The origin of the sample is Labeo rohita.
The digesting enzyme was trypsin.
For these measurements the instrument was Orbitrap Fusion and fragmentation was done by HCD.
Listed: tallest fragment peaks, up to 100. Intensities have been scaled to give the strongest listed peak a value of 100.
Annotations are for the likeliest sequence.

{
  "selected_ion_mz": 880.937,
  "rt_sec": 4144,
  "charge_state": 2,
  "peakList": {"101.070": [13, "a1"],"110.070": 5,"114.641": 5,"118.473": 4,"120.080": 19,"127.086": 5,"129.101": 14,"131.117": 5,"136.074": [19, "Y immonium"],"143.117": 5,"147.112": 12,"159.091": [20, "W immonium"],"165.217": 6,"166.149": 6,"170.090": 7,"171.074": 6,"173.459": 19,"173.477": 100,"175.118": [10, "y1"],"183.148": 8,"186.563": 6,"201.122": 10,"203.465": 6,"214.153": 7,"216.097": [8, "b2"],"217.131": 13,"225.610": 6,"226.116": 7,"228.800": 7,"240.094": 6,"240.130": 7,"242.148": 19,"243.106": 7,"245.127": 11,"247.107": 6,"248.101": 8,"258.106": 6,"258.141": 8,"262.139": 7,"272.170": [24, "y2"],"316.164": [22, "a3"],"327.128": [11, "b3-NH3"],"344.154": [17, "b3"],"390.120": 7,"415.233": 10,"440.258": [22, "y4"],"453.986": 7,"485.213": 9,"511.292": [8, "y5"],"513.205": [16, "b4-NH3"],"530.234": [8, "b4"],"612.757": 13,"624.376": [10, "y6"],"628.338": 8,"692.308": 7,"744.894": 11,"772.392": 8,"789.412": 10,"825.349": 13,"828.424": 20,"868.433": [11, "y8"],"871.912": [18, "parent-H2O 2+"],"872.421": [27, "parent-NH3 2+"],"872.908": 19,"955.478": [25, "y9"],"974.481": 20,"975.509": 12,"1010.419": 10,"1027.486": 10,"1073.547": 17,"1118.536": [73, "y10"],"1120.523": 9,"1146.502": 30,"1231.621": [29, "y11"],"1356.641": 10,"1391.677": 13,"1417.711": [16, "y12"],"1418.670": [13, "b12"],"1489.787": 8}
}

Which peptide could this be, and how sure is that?
QSQWIYSEDLAPAPR
ID confidence: 99%

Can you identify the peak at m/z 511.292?
The ion y5 accounts for m/z 511.292: the last 5 residues (APAPR), charge 1+.

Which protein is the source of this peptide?
TOM1-like protein 2 (H4Q32_011621, A0ABQ8MJV9), residues 467 to 481; number of other genes with the same peptide: 1.

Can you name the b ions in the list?
b2, b3, b4 and b12.